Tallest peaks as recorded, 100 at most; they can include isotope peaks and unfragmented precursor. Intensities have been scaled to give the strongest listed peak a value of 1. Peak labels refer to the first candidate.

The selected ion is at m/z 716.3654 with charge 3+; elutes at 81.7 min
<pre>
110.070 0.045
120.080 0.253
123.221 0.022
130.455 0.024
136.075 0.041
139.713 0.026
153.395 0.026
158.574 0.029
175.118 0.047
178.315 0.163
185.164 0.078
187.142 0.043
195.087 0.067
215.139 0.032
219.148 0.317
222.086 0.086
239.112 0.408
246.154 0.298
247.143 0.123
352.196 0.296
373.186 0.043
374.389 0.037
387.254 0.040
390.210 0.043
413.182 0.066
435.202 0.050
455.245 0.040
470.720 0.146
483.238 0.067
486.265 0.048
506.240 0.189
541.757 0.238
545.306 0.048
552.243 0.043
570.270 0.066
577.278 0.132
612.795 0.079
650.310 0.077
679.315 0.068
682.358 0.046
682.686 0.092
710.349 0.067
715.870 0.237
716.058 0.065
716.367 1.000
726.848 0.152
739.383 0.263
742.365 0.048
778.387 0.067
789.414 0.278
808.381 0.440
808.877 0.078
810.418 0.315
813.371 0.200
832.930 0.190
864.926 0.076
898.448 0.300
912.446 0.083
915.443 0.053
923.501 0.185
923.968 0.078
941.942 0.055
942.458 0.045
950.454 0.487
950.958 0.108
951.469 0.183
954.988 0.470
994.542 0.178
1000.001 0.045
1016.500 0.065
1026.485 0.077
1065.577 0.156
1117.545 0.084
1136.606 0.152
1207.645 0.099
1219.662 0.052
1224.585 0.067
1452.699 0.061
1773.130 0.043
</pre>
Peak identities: 175.118 y1 +R, 246.154 y2 +A, 545.306 y5 +LAD, 682.358 y6 +H, 739.383 y7 +G, 810.418 y8 +A, 923.501 y9 +I, 994.542 y10 +A, 1065.577 y11 +A, 1136.606 y12 +A, 1207.645 y13 +A, 789.414 y17 2+, 832.930 y18 2+ +S, 898.448 y19 2+ +M, 954.988 y20 2+ +L, 682.686 y21 3+ +H, 239.112 b2 +TH, 352.196 b3 +L, 483.238 b4 +M, 570.270 b5 +S, 435.202 b8 2+ +PAM, 470.720 b9 2+ +A, 506.240 b10 2+ +A, 541.757 b11 2+ +A, 577.278 b12 2+ +A, 1224.585 b13 +A, 612.795 b13 2+, 951.469 b20 2+, 942.458 b20-H2O 2+, 455.245 a4, 716.367 precursor 3+, 195.087 internal GH, 110.070 immonium H
Best candidate: THLMSPAMAAAAAIAGHLADAR (prob. 99%)
Precursor mass error: -1.5 ppm; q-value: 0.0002; Measured neutral mass: 2146.074 Da

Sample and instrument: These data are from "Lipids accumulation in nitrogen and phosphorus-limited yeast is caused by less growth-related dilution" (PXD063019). The study's record names Yarrowia lipolytica and Rhodotorula toruloides. Protease: trypsin. These are HCD spectra.